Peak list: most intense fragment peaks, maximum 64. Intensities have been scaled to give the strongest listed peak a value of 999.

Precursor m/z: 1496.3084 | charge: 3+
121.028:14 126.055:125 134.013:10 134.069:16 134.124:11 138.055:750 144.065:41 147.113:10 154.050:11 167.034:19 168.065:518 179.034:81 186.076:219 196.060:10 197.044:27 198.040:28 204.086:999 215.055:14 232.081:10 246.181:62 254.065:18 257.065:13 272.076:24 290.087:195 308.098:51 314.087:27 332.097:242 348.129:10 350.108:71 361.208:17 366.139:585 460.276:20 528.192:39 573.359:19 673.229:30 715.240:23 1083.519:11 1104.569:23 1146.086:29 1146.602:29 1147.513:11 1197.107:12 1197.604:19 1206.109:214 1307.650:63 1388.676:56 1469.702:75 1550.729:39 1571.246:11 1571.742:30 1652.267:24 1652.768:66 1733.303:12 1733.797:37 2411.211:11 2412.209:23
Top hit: IN[+2277.7888]VSYTGERPSSNMVIVDVK with an M+1 precursor
Estimated probability: 0.90
Lower-ranked matches: none
Molecular formula: C181H297N33O95S
Calculated monoisotopic mass: 4484.9144 Da
Share of listed intensity explained: 78%
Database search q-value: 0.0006
Taxon: Mus musculus
Precursor neutral mass: 4485.903 Da (M+1 peak)
Stretches of unproven order: I1-V15
Explained peaks: 147.113 = y1 | 246.181 = y2 | 361.208 = y3 | 460.276 = y4 | 573.359 = y5 | 138.055 = oxonium HexNAc fragment | 144.065 = oxonium HexNAc fragment | 168.065 = oxonium HexNAc-2H2O | 186.076 = oxonium HexNAc-H2O | 204.086 = oxonium HexNAc | 290.087 = oxonium NeuGc-H2O | 308.098 = oxonium NeuGc | 366.139 = oxonium HexHexNAc | 528.192 = oxonium Hex2HexNAc | 1104.569 = Y0²⁺ | 1206.109 = Y1²⁺ | 1307.650 = Y2²⁺ | 1388.676 = Y3²⁺ | 1469.702 = Y4²⁺ | 1550.729 = Y5²⁺ | 2411.211 = Y1 | 2412.209 = Y1 M+1

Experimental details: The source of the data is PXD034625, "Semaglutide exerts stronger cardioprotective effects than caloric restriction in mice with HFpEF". This one is from Mus musculus. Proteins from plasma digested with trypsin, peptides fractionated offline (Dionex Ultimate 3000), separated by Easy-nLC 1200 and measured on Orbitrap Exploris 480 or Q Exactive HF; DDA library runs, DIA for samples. Experimental condition: material: blood plasma. Protein cleavage by trypsin. The method of fragmentation was HCD.